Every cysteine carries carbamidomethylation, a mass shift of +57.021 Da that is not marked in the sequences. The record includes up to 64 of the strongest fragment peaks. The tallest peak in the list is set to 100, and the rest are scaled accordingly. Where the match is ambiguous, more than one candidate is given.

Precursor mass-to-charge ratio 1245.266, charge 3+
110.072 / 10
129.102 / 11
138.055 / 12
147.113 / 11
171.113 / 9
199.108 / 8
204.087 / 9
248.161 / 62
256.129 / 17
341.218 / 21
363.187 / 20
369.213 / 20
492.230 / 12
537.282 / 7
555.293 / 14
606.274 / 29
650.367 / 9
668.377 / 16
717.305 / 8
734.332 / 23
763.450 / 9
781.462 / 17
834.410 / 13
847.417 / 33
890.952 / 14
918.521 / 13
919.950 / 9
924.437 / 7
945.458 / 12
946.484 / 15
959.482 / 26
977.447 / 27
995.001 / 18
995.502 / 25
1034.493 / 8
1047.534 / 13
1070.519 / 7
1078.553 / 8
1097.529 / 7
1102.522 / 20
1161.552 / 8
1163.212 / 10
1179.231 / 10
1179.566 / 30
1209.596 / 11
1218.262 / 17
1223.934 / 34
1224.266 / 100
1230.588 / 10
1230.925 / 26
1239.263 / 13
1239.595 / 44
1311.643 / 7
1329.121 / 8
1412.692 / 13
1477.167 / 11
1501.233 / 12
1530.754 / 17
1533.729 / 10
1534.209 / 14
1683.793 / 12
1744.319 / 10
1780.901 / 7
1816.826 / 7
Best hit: TPGIWLLHCHVTDHIHAGM(+15.99)ETTYTVLQNEDTK
How sure: firm
Modified residues: oxidation on M19
Formula: C163H249N45O52S2
Monoisotopic mass: 3732.7665 Da
Matched intensity: 81%
Protein match: Ceruloplasmin (CP, P00450)
Protein positions: 1032-1063
Order taken from the database: T1-P2, H10-D13, G18-E20, T22-Y23
Peak labels: 110.072 [Imm-H], 129.102 [y1-H2O], 147.113 [y1], 171.113 [a2], 199.108 [b2], 248.161 [y2], 256.129 [b3], 341.218 [a4], 363.187 [y3], 369.213 [b4], 492.230 [y4], 537.282 [b5-H2O], 555.293 [b5], 606.274 [y5], 650.367 [b6-H2O], 668.377 [b6], 717.305 [y6-NH3], 734.332 [y6], 763.450 [b7-H2O], 781.462 [b7], 834.410 [b14++], 847.417 [y7], 890.952 [b15++], 918.521 [b8], 946.484 [y8], 959.482 [b16++], 977.447 [y17++], 995.001 [b17++], 995.502 [b17++ M+1], 1047.534 [y9], 1070.519 [y19-CH4SO++], 1078.553 [b9], 1102.522 [y19++], 1161.552 [b20++], 1179.231 [y30+++], 1179.566 [y30+++ M+1], 1223.934 [parent-CH4SO+++], 1224.266 [parent-CH4SO+++ M+1], 1239.263 [parent-H2O+++], 1239.595 [parent-NH3+++], 1311.643 [y11], 1412.692 [y12], 1477.167 [y25++], 1530.754 [b13], 1780.901 [b15], 1816.826 [y16]

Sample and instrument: Sample species: Homo sapiens. Conditions of this sample: material: blood plasma. The sample was digested using trypsin. Method used for fragmentation: HCD.